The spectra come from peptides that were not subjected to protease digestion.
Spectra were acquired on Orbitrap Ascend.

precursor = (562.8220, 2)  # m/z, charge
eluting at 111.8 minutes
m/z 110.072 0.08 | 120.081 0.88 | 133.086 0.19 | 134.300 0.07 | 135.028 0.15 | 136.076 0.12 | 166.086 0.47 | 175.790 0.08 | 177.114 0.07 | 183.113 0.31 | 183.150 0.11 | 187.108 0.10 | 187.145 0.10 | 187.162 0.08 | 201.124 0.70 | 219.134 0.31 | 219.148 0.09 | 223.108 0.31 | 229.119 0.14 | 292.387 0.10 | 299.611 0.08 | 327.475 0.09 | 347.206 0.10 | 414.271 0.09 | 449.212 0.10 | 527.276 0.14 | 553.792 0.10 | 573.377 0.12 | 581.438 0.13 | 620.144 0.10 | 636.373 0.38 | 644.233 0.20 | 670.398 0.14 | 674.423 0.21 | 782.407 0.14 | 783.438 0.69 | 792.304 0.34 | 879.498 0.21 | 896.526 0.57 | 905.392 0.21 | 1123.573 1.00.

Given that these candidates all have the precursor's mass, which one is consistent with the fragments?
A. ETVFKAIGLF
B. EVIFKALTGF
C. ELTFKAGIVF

Option B.

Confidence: 99%
Explained peaks:
imm. F	120.081
y1	166.086
a2	201.124
y2	223.108
b2	229.119
int. FKA	347.206
int. KALT	414.271
y6	636.373
b6-H2O	670.398
y7	783.438
y8-NH3	879.498
y8	896.526